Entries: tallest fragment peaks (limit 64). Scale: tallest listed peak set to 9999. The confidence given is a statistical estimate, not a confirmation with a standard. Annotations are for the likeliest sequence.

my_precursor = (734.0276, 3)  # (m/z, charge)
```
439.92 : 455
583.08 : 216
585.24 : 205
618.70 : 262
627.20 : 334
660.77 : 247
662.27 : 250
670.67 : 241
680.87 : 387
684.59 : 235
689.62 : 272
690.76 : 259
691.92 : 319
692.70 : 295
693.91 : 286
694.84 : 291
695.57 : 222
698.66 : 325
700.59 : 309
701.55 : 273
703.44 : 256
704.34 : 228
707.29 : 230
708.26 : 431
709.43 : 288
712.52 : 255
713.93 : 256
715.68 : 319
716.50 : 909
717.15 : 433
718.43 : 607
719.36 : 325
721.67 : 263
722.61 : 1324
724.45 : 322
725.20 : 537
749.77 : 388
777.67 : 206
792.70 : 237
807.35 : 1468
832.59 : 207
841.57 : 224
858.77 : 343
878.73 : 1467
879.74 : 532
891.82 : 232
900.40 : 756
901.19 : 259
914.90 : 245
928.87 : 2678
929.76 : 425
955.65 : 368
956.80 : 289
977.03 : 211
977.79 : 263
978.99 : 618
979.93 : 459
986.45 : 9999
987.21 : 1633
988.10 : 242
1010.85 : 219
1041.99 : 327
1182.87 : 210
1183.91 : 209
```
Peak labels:
  986.45 y18 2+
  928.87 y17 2+
  807.35 b15 2+ or y15 2+
  878.73 y8
  879.74 y8 M+1
Best match: TQDGWDDFAASKPPPGEILR (prob. 99%)
Modified residues: none | Calculated monoisotopic mass: 2199.0596 Da | Matched intensity: 43% | Backbone bonds with an ion: 3 of 19 | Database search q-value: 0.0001 | Protein match: PUM-HD domain-containing protein (SELMODRAFT_440485, D8RDM2) | Protein positions: 389-408 | Organism: Selaginella moellendorffii | Residues whose order the peaks leave open: T1-Q2, G4-K12, P13-R20

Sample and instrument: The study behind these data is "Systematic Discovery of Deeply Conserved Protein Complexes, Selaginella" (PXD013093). Species sampled: Selaginella moellendorffii. Recorded for this sample: run type: fraction series; material: green tissue; extract: native protein extract, size exclusion chromatography; fraction: SEC fraction 26. The proteins had been digested by trypsin. Spectrometer: Orbitrap Fusion Lumos. Low-resolution MS/MS; allow 0.5 m/z on fragment masses.